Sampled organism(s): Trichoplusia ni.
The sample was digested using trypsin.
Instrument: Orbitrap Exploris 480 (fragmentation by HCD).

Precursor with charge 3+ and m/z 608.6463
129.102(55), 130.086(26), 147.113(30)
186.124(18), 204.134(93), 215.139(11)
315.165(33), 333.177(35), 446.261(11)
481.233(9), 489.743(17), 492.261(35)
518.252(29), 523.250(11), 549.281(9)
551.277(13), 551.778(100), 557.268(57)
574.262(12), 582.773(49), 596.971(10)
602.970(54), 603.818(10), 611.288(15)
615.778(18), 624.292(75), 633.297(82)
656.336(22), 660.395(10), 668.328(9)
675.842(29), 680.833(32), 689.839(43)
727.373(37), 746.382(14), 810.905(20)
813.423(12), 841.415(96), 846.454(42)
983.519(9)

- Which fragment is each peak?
  * 147.11 = y1 +K
* 204.13 = y2 +G
* 333.18 = y3 +E
* 446.26 = y4 +I
* 660.40 = y6 +TL
* 846.45 = y8 +GE
* 983.52 = y9 +H
* 492.26 = y9^2
* 549.28 = y10^2 +N
* 557.27 = b5
* 656.34 = b6 +V
* 727.37 = b7 +A
* 841.42 = b8 +N
* 489.74 = b9^2 +H
* 518.25 = b10^2 +G
* 582.77 = b11^2 +E
* 633.30 = b12^2 +T
* 689.84 = b13^2 +L
* 746.38 = b14^2 +I
* 810.91 = b15^2 +E
* 129.10 = y1-18
* 130.09 = y1-17
* 186.12 = y2-18
* 315.17 = y3-18
* 481.23 = b9-17^2
* 574.26 = b11-17^2
* 624.29 = b12-18^2
* 680.83 = b13-18^2
* 813.42 = a8
* 602.97 = prec-17^3
* 215.14 = int TL

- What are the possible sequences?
  #1 GRIDDVANHGETLIEGK	0.99

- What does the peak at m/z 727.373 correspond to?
  You are looking at b7 at m/z 727.373, which corresponds to the first 7 residues (GRIDDVA), charge 1+.

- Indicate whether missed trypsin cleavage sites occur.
  Yes, 1; the enzyme did not cut after R2.

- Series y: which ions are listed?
  y1, y2, y3, y4, y6, y8, y9 and y10.

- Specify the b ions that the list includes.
  b5, b6, b7, b8, b9, b10, b11, b12, b13, b14 and b15.